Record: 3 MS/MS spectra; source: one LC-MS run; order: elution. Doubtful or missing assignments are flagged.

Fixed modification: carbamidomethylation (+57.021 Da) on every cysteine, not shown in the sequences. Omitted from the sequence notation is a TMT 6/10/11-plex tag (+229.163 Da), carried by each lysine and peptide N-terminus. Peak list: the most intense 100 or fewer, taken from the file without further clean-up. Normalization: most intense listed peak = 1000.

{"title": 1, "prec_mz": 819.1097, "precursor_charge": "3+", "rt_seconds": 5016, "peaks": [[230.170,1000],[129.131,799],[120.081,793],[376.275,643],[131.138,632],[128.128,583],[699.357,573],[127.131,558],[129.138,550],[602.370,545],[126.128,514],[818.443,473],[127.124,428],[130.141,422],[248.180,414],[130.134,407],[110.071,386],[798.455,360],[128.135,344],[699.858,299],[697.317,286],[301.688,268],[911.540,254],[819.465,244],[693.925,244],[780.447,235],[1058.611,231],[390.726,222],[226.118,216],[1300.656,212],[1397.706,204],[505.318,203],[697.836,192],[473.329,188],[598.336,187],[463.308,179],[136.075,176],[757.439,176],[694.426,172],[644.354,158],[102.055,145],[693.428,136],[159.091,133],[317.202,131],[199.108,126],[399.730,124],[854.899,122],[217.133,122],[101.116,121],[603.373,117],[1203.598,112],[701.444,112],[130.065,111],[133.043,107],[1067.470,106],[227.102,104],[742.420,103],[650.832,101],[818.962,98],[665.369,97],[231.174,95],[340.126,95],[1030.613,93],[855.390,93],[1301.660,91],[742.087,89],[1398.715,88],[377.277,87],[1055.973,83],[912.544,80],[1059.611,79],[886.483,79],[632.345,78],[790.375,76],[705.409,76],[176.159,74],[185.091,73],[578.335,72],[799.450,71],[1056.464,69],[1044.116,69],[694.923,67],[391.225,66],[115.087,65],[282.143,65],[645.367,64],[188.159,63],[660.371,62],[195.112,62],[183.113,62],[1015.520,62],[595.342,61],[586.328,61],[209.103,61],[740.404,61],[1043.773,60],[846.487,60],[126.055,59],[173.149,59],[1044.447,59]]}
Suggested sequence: SPPSVTLFPPSTEELN[Ammonia-loss]GNK
Probability correct: 0.35
Could also be: SPPSVTLFPPSTEELNGN[Ammonia-loss]K, probability 0.35
Peak identities under the best match:
376.275: y1
644.354: y4
757.439: y5
886.483: y6
1015.520: y7
1203.598: y9
1300.656: y10
650.832: y10 2+
1397.706: y11
699.357: y11 2+
317.202: b1
598.336: b4
798.455: b6
911.540: b7
1058.611: b8
780.447: b6-H2O
1030.613: a8
282.143: PPS internal
595.342: PPSVTL internal
102.055: imm E
120.081: imm F
230.170: intact tag
126.128: tag reporter
127.124: tag reporter
127.131: tag reporter
128.128: tag reporter
128.135: tag reporter
129.131: tag reporter
129.138: tag reporter
130.134: tag reporter
130.141: tag reporter
131.138: tag reporter
231.174: intact tag isotope
377.277: y1 isotope
699.858: y11 2+ isotope
912.544: b7 isotope
1059.611: b8 isotope
1301.660: y10 isotope
1398.715: y11 isotope

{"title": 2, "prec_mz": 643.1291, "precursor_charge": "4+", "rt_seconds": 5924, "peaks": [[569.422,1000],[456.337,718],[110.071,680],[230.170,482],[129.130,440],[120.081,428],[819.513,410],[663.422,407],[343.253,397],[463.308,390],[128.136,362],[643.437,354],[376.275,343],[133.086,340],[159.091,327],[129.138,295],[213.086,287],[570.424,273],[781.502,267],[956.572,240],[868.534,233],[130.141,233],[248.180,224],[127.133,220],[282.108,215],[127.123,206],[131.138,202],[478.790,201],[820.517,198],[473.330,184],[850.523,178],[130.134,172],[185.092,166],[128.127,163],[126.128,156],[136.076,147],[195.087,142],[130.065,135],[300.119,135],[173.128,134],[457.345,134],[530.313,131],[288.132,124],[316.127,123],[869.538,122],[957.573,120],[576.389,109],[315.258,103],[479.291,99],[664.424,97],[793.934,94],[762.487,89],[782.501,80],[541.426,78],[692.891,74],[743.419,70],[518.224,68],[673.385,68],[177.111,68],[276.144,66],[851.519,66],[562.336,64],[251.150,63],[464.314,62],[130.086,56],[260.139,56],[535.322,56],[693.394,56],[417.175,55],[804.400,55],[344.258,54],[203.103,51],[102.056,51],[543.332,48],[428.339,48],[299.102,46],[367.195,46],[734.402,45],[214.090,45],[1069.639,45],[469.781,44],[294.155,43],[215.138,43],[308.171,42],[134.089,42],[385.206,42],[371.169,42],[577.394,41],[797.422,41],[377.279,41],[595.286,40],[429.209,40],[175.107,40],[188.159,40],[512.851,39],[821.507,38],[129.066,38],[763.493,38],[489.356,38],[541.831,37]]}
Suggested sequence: LLLPDSLTTWEIHGVSLSK via the M+2 peak
Probability correct: 0.99
Could also be: none in contention
Peak identities:
376.275: y1
463.308: y2
576.389: y3
663.422: y4
762.487: y5
819.513: y6
956.572: y7
478.790: y7 2+
692.891: y10 2+
743.419: y11 2+
793.934: y12 2+
343.253: b1
456.337: b2
569.422: b3
781.502: b5
868.534: b6
469.781: y7-H2O 2+
734.402: y11-H2O 2+
850.523: b6-H2O
315.258: a1
428.339: a2
541.426: a3
175.107: TT-CO internal
185.092: PD-CO internal
195.087: HG internal
203.103: TT internal
213.086: PD internal
215.138: LT internal
251.150: IH internal
260.139: TW-CO internal
282.108: PDS-H2O internal
288.132: TW internal
294.155: HGV internal
300.119: PDS internal
308.171: IHG internal
316.127: WE internal
417.175: TWE internal
429.209: WEI internal
518.224: TTWE internal
102.056: imm E
110.071: imm H
159.091: imm W
230.170: intact tag
126.128: tag reporter
127.123: tag reporter
127.133: tag reporter
128.127: tag reporter
128.136: tag reporter
129.130: tag reporter
129.138: tag reporter
130.134: tag reporter
130.141: tag reporter
131.138: tag reporter
214.090: PD internal isotope
344.258: b1 isotope
377.279: y1 isotope
464.314: y2 isotope
479.291: y7 2+ isotope
570.424: b3 isotope
577.394: y3 isotope
664.424: y4 isotope
693.394: y10 2+ isotope
763.493: y5 isotope
782.501: b5 isotope
820.517: y6 isotope
851.519: b6-H2O isotope
869.538: b6 isotope
957.573: y7 isotope

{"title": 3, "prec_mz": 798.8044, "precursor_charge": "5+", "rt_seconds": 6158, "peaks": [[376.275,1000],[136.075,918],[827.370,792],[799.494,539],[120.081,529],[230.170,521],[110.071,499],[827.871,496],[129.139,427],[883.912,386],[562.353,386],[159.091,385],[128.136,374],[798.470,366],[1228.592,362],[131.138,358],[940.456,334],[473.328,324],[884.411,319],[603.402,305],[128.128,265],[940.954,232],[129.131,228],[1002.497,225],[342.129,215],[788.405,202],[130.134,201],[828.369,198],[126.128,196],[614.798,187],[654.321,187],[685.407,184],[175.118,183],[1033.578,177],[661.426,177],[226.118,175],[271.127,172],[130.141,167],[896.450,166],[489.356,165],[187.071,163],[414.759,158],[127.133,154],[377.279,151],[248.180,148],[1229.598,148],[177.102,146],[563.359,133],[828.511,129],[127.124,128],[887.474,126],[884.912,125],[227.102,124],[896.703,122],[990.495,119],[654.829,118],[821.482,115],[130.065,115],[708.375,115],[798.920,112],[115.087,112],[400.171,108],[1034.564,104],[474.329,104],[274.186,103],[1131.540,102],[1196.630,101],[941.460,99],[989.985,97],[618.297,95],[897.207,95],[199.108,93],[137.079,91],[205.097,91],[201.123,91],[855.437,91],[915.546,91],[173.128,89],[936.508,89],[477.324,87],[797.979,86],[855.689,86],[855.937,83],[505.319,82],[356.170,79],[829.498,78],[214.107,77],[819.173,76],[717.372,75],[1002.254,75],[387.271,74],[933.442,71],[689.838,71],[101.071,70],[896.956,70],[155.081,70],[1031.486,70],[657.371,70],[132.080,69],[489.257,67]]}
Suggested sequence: VTYDVNRDDACDLLVAN[Deamidated]NYFAHFFAPQNLK
Probability correct: 0.35
Could also be: VTYDVNRDDACDLLVANN[Deamidated]YFAHFFAPQNLK, probability 0.30; VTYDVNRDDACDLLVANNYFAHFFAPQNLK via the M+1 peak, probability 0.25
Peak identities under the best match:
376.275: y1
489.356: y2
603.402: y3
828.511: y5
414.759: y5 2+
708.375: b4
654.321: b9 2+
689.838: b10 2+
827.370: b12 2+
883.912: b13 2+
940.456: b14 2+
989.985: b15 2+
657.371: y9-NH3 2+
1131.540: b18-NH3 2+
187.071: DA internal
226.118: PQ internal
356.170: FAH internal
101.071: imm Q
110.071: imm H
120.081: imm F
136.075: imm Y
230.170: intact tag
126.128: tag reporter
127.124: tag reporter
127.133: tag reporter
128.128: tag reporter
128.136: tag reporter
129.131: tag reporter
129.139: tag reporter
130.134: tag reporter
130.141: tag reporter
131.138: tag reporter
137.079: imm Y isotope
377.279: y1 isotope
654.829: b9 2+ isotope
827.871: b12 2+ isotope
828.369: b12 2+ 2nd isotope
884.411: b13 2+ isotope
884.912: b13 2+ 2nd isotope
940.954: b14 2+ isotope
941.460: b14 2+ 2nd isotope
990.495: b15 2+ isotope

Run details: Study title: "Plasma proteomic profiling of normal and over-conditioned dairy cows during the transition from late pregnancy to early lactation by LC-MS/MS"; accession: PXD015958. The sample was obtained from Bos taurus. The study asks how the plasma proteome of dairy cows changes during the transition from late pregnancy to early lactation, and whether it differs between over-conditioned (high body condition score) and normal cows. Plasma from 5 cows per group at days -49, +7 and +21 relative to calving was measured by TMT 10plex quantitative proteomics, with a pooled internal standard in each plex. Sample conditions: strain: Holstein; material: blood plasma. Digestion of the proteins employed trypsin. Acquisition was done on Q Exactive Plus.